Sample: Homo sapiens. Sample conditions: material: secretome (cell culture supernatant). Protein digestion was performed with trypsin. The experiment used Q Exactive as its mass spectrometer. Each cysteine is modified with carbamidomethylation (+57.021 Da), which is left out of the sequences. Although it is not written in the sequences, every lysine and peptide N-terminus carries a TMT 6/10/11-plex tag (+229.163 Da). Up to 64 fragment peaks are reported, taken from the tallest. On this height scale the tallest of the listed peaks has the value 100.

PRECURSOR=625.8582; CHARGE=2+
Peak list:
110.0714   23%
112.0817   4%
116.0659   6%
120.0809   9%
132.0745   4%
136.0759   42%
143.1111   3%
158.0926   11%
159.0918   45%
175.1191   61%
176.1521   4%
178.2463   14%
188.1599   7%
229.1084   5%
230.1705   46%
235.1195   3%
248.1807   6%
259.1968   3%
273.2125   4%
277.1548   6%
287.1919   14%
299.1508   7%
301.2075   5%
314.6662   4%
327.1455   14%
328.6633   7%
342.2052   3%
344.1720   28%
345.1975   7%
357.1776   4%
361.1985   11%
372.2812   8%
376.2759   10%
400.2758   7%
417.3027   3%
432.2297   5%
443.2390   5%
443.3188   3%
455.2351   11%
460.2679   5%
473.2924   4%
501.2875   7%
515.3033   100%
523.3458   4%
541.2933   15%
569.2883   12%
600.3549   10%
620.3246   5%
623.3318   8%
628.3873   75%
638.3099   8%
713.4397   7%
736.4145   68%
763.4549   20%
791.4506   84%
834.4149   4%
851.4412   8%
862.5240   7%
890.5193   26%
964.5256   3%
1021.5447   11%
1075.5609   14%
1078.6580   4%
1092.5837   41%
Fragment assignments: 175.1191 y1, 361.1985 y2, 460.2679 y3, 623.3318 y4, 736.4145 y5, 851.4412 y6, 964.5256 y7, 287.1919 b1, 400.2758 b2, 515.3033 b3, 628.3873 b4, 791.4506 b5, 890.5193 b6, 158.0926 y1-17, 344.1720 y2-17, 443.2390 y3-17, 834.4149 y6-17, 259.1968 a1, 372.2812 a2, 763.4549 a5, 862.5240 a6, 277.1548 internal-IY, 342.2052 internal-LDI, 136.0759 imm. Y, 159.0918 imm. W, 230.1705 tag ion
Peptide candidates: {"GLDIYVWR": 0.99}
Modified residues: only the fixed ones
Monoisotopic mass: 1249.7022 Da
Precursor error: -0.3 ppm
Cleavages seen: 7 of 7
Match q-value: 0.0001
From protein: Protein flightless-1 homolog (FLII, Q13045)
Measured neutral mass: 1249.702 Da